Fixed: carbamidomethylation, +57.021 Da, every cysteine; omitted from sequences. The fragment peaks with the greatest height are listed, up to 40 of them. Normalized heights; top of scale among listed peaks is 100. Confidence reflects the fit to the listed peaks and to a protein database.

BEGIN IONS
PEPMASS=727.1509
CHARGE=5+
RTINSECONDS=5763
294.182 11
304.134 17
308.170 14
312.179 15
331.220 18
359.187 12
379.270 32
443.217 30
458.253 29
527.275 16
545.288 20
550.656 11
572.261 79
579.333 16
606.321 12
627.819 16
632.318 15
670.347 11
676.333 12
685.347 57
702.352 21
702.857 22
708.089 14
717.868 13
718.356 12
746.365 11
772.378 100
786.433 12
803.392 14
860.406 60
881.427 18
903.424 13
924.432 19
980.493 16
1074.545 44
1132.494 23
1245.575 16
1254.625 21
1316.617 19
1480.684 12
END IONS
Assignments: 312.18 = y2 +HR, 443.22 = y3 +M, 572.26 = y4 +E, 685.35 = y5 +I, 772.38 = y6 +S, 903.42 = y7 +M, 1132.49 = y9 +DN, 1245.58 = y10 +L, 1316.62 = y11 +A, 359.19 = b3 +RAM, 458.25 = b4 +V, 545.29 = b5 +S, 632.32 = b6 +S, 746.37 = b8 +GG, 803.39 = b9 +G, 860.41 = b10 +G, 718.36 = b21^3, 527.28 = b5-H2O
Candidates, best first:
1) RAMVSSGGGGVTSEHKQQNQLYALDNMSIEMHR (confidence 0.99)
Mods: none
Theoretical neutral mass: 3630.7090 Da
Explained intensity: 59%
Backbone bonds with an ion: 17 of 32
Protein's organism: Leishmania tarentolae
Observed mass: 3630.718 Da
Order taken from the database: R1-M3, V11-L21, D25-N26, H32-R33

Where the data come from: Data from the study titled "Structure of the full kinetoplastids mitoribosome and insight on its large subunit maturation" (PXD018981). The study covers Leishmania tarentolae and Trypanosoma cruzi cruzi. Protease for the digest: trypsin. Instrument: Q Exactive, HCD.